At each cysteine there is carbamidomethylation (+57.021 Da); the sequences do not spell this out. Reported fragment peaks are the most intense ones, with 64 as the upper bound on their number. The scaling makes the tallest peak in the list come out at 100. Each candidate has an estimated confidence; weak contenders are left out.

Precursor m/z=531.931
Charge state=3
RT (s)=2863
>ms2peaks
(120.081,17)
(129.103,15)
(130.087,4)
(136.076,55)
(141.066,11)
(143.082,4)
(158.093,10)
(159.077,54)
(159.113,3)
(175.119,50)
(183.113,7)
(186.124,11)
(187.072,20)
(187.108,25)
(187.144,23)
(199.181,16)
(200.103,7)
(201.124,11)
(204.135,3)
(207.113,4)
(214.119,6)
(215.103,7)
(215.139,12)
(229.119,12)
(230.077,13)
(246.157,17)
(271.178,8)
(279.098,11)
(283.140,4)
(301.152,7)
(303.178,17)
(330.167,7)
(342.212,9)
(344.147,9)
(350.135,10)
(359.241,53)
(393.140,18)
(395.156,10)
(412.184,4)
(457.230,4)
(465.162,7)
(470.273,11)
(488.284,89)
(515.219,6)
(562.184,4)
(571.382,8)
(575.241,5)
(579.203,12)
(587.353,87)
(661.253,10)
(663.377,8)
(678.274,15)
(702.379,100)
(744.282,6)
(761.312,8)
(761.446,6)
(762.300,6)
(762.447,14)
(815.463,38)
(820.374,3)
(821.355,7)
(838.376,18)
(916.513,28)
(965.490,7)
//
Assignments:
y1 175.119
y2 246.157
y3 359.241
y4 488.284
y5 587.353
y6 702.379
y7 815.463
y8 916.513
b2 187.072
b3 350.135
b4 465.162
b5 579.203
b6 678.274
y1-NH3 158.093
y3-NH3 342.212
y4-H2O 470.273
b5-NH3 562.184
b6-NH3 661.253
b7-H2O 761.312
b7-NH3 762.300
a2 159.077
internal-VT-H2O 183.113
internal-NV-CO 186.124
internal-DV-CO 187.108
internal-TL-CO 187.144
internal-VT 201.124
internal-NV 214.119
internal-DV 215.103
internal-TL 215.139
internal-LD 229.119
internal-DN 230.077
internal-YD 279.098
internal-TLD 330.167
internal-DVE 344.147
internal-YDN 393.140
internal-LDVE 457.230
immonium Y 136.076
Best match: DAYDNVTLDVELAR (99%)
Modifications: none
Molecular formula: C68H108N18O26
Calculated monoisotopic mass: 1592.7682 Da
Matched intensity: 80%
Bond coverage: 12 of 13
From protein: Proline dehydrogenase 1, mitochondrial (PRODH, O43272)
Measured neutral mass: 1592.771 Da
Stretches of unproven order: D1-A2

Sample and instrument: Species of origin: Homo sapiens. The digestion used trypsin. Fragmentation: HCD.